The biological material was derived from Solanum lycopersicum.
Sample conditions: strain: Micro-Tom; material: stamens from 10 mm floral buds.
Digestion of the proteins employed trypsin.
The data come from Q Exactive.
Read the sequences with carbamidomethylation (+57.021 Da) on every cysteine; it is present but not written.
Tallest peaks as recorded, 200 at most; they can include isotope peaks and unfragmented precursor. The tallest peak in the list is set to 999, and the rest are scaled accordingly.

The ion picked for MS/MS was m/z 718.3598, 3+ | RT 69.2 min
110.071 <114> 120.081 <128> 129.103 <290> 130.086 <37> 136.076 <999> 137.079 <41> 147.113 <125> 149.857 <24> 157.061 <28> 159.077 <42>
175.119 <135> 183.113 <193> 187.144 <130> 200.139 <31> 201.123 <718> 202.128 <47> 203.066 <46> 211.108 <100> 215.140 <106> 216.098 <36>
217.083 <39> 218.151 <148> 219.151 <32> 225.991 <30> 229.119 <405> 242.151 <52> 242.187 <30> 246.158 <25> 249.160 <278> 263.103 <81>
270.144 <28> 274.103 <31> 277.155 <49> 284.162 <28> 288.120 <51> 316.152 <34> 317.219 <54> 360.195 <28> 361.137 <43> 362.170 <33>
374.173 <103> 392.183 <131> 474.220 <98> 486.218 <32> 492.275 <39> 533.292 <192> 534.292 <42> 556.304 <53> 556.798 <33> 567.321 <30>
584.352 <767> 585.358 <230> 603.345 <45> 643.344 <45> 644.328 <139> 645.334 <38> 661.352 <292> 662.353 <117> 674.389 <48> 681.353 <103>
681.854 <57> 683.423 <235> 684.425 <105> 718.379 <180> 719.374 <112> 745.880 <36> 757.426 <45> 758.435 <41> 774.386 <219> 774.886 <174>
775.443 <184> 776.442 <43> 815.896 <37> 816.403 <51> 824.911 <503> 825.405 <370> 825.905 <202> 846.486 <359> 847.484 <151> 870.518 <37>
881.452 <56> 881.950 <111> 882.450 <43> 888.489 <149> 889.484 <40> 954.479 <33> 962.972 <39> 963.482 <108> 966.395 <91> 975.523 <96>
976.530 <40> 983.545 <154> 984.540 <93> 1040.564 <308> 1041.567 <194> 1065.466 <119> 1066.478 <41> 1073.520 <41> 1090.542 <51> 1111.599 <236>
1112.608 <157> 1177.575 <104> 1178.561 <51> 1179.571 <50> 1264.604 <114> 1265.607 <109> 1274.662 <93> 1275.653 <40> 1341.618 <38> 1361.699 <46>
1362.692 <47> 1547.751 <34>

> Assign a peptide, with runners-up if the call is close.
EVYITGESYAGHYVPQLAR, probability 99%

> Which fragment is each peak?
175.119 y1 +R
246.158 y2 +A
584.352 y5 +PQL
683.423 y6 +V
846.486 y7 +Y
983.545 y8 +H
492.275 y8^2
1040.564 y9 +G
1111.599 y10 +A
556.304 y10^2
1274.662 y11 +Y
1361.699 y12 +S
681.353 y12^2
745.880 y13^2 +E
1547.751 y14 +G
774.386 y14^2
824.911 y15^2 +T
881.452 y16^2 +I
229.119 b2 +EV
392.183 b3 +Y
567.321 y5-17
815.896 y15-18^2
816.403 y15-17^2
211.108 b2-18
374.173 b3-18
201.123 a2
159.077 internal TG
187.144 internal IT-28
215.140 internal IT
217.083 internal ES
242.151 internal QL
249.160 internal YI-28
274.103 internal GES
277.155 internal YI
288.120 internal TGE
360.195 internal YVP
110.071 immonium H
136.076 immonium Y
137.079 immonium Y iso1
202.128 a2 iso1
585.358 y5 iso1
681.854 y12^2 iso1
684.425 y6 iso1
774.886 y14^2 iso1
847.484 y7 iso1
881.950 y16^2 iso1
882.450 y16^2 iso2
984.540 y8 iso1
1041.567 y9 iso1
1112.608 y10 iso1
1362.692 y12 iso1
Looks chimeric with: LKDFVATLSSDSNIQSEVAK (3+, m/z 718.04): y1 147.113, y2 218.151, b2 242.187, y3 317.219, y5 533.292, y6 661.352, b6 674.389, y10 1090.542, y11 1177.575, y12 1264.604